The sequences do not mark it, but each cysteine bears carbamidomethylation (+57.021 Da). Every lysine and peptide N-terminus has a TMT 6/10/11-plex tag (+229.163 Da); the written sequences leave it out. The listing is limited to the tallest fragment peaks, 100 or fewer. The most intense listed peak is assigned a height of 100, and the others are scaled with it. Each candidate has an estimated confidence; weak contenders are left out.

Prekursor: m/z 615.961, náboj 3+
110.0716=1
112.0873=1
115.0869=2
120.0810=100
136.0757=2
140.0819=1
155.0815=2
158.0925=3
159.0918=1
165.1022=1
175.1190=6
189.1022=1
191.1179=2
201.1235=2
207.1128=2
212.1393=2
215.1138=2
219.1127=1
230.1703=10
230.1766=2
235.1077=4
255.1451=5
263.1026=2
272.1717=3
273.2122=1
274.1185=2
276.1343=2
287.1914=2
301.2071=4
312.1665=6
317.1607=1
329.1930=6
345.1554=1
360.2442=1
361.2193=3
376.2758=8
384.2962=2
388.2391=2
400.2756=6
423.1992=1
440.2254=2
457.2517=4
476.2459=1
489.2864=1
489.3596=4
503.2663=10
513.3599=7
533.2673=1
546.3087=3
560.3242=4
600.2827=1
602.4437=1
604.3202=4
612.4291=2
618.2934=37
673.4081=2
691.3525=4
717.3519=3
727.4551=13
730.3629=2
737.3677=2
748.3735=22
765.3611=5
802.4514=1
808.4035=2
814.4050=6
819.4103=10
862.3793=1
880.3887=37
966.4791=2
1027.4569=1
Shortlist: {"GTDDFDFAGSFQGPR": "99%"}
Elemental formula: C79[13C]4H117N20[15N]O27
Bond coverage: 14 of 14
Protein's organism: Homo sapiens
Neutral mass: 1844.861 Da
Marked peaks: imm. R-NH3 at 112.0873, imm. F at 120.0810, int GP at 155.0815, y1-NH3+ at 158.0925, y3++ at 165.1022, y1+ at 175.1190, int FA-CO at 191.1179, int SF-CO at 207.1128, int FA at 219.1127, whole tag at 230.1703, int SF at 235.1077, y2-NH3+ at 255.1451, int DF at 263.1026, y2+ at 272.1717, int FQ at 276.1343, b1+ at 287.1914, y3-NH3+ at 312.1665, y3+ at 329.1930, a2+ at 360.2442, b2+ at 388.2391, y4-NH3+ at 440.2254, y4+ at 457.2517, b3+ at 503.2663, b4-H2O+ at 600.2827, y5+ at 604.3202, b4+ at 618.2934, y6+ at 691.3525, y7-H2O+ at 730.3629, a5+ at 737.3677, y7+ at 748.3735, b5+ at 765.3611, y8+ at 819.4103, b6-H2O+ at 862.3793, b6+ at 880.3887, y9+ at 966.4791, b7+ at 1027.4569
Another precursor seems to contribute: STAALEEDAQILK/3 at m/z 616.36, with y1+ at 376.2758, b3+ at 489.2864, y2+ at 489.3596, b4+ at 560.3242, y3+ at 602.4437, b5+ at 673.4081, b6+ at 802.4514

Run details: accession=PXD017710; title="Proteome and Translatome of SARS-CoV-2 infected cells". Sample species: Homo sapiens. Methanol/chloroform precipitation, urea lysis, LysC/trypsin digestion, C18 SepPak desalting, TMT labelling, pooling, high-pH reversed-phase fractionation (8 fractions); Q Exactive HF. The digest was prepared with trypsin. Note that the data were acquired on Q Exactive HF with HCD fragmentation.